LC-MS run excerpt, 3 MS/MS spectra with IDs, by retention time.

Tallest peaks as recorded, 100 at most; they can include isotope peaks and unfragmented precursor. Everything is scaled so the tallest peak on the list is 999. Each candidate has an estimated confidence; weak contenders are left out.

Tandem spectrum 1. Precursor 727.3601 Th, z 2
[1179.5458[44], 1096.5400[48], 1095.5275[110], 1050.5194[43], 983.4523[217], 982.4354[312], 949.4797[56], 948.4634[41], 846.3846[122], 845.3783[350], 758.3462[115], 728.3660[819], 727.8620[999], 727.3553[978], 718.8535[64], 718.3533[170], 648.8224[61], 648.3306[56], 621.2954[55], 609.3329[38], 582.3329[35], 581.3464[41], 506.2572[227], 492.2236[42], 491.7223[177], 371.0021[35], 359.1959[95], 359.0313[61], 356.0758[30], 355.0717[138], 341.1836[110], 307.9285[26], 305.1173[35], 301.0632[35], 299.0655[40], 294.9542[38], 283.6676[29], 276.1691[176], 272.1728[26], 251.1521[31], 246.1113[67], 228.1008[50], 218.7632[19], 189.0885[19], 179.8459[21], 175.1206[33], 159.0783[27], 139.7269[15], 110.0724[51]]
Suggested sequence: SASLLHSHDTETR
Confidence in the match: 0.99
Lower-ranked matches: none close
Backbone bonds with an ion: 10 of 12
Observed mass: 1452.706 Da
Annotation:
110.07	imm H
159.08	b2
175.12	y1
228.10	b3-H2O
246.11	b3
251.15	int. LH
276.17	y2
341.18	b4-H2O
359.20	b4
491.72	y8²⁺
492.22	y8²⁺ isotope
506.26	y4
581.35	a6
609.33	b6
621.30	y5
648.33	y11²⁺
718.35	p-H2O²⁺
718.85	p-H2O²⁺ isotope
758.35	y6
845.38	y7
846.38	y7 isotope
948.46	b9
982.44	y8
1095.53	y9
1096.54	y9 isotope

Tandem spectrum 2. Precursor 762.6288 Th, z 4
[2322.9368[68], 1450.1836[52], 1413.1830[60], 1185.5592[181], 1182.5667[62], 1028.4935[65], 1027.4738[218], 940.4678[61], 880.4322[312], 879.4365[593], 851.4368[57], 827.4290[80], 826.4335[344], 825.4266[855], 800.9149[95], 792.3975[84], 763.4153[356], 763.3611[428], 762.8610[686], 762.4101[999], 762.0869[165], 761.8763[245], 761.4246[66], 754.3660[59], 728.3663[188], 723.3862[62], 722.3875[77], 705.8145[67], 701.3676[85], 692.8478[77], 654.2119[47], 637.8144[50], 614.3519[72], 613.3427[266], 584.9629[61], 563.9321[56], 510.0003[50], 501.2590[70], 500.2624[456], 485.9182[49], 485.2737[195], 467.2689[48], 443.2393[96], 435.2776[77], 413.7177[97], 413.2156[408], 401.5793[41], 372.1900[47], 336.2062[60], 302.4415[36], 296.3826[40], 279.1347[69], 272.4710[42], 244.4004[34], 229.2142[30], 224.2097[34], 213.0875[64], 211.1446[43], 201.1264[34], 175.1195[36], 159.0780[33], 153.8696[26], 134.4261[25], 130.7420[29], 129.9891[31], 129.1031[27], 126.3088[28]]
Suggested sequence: YVVHVSENNPPGASIAQVSASDPDLGPNGR
Confidence in the match: 0.90
Lower-ranked matches: none close
Backbone bonds with an ion: 9 of 29
Observed mass: 3046.486 Da
Annotation:
159.08	int. AS
175.12	y1
213.09	int. DP
336.21	int. VVH
413.22	y8²⁺
413.72	y8²⁺ isotope
443.24	y4
500.26	y5
613.34	y6
614.35	y6 isotope
728.37	y7
825.43	y8
826.43	y8 isotope
940.47	y9
1027.47	y10
1185.56	y12

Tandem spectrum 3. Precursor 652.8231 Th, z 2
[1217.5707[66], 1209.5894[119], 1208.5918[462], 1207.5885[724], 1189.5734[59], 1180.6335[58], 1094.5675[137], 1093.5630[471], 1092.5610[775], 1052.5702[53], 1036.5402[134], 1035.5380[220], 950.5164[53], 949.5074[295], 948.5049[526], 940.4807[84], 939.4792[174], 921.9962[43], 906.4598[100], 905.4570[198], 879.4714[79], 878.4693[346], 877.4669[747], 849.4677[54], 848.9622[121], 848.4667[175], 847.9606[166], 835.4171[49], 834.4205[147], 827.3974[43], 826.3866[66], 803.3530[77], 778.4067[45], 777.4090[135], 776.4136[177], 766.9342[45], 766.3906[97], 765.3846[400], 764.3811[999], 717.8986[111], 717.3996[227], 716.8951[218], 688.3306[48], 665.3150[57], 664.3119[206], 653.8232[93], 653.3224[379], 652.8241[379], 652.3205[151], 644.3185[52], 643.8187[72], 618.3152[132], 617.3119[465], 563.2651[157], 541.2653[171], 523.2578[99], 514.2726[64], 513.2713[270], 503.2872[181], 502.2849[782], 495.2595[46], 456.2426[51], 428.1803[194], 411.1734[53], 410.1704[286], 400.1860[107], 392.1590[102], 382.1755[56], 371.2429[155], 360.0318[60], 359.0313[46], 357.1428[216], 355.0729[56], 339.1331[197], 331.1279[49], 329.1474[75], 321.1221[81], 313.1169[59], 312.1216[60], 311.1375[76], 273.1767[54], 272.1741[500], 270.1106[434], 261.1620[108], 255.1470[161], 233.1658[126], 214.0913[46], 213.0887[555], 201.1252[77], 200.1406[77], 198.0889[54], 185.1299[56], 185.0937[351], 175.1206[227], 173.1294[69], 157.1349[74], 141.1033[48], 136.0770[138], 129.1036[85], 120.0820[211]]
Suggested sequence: PDGSALFDMVPR
Confidence in the match: 0.99
Lower-ranked matches: none close
Backbone bonds with an ion: 11 of 11
Observed mass: 1303.632 Da
Annotation:
120.08	imm F
157.13	int. AL-CO
175.12	y1
185.09	a2
185.13	int. AL
213.09	b2
214.09	b2 isotope
233.17	int. LF-CO
255.15	y2-NH3
261.16	int. LF
270.11	b3
272.17	y2
273.18	y2 isotope
329.15	a4
331.13	int. DGSA
339.13	b4-H2O
357.14	b4
371.24	y3
400.19	a5
410.17	b5-H2O
411.17	b5-H2O isotope
428.18	b5
502.28	y4
503.29	y4 isotope
513.27	a6
514.27	a6 isotope
523.26	b6-H2O
541.27	b6
617.31	y5
618.32	y5 isotope
643.82	p-H2O²⁺
644.32	p-H2O²⁺ isotope
652.82	p²⁺
653.32	p²⁺ isotope
653.82	p²⁺ 2nd isotope
688.33	b7
764.38	y6
765.38	y6 isotope
766.39	y6 2nd isotope
877.47	y7
878.47	y7 isotope
879.47	y7 2nd isotope
948.50	y8
949.51	y8 isotope
950.52	y8 2nd isotope
1035.54	y9
1036.54	y9 isotope
1092.56	y10
1093.56	y10 isotope
1094.57	y10 2nd isotope
1189.57	y11-H2O
1207.59	y11
1208.59	y11 isotope
1209.59	y11 2nd isotope

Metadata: Sample: Homo sapiens. Fragmentation: HCD.